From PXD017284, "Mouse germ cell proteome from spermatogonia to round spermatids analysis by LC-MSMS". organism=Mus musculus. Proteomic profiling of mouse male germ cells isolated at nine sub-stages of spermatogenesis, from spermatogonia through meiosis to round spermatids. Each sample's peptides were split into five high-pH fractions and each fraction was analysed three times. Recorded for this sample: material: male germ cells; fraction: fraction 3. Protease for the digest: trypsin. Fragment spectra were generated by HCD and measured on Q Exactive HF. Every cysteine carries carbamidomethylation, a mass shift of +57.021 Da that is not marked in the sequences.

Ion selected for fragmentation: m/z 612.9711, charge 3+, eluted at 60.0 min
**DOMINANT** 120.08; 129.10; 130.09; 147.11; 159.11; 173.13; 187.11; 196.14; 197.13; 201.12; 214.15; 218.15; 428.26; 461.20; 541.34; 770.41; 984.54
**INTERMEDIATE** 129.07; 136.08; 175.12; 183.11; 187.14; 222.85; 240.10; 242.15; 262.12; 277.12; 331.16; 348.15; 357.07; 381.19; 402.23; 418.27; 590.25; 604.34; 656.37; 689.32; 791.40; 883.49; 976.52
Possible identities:
1) SVLHEVMEQQTLSIAK plus an aluminium ion in place of three protons (+23.958 Da), site not determined (prob. 40%)
Precursor neutral mass: 1835.891 Da
Peak labels: [(129.10, "y1-18"), (130.09, "y1-17"), (147.11, "y1"), (159.11, "a2"), (187.11, "b2"), (201.12, "y2-17"), (218.15, "y2"), (418.27, "y4"), (590.25, "b5"), (689.32, "b6")]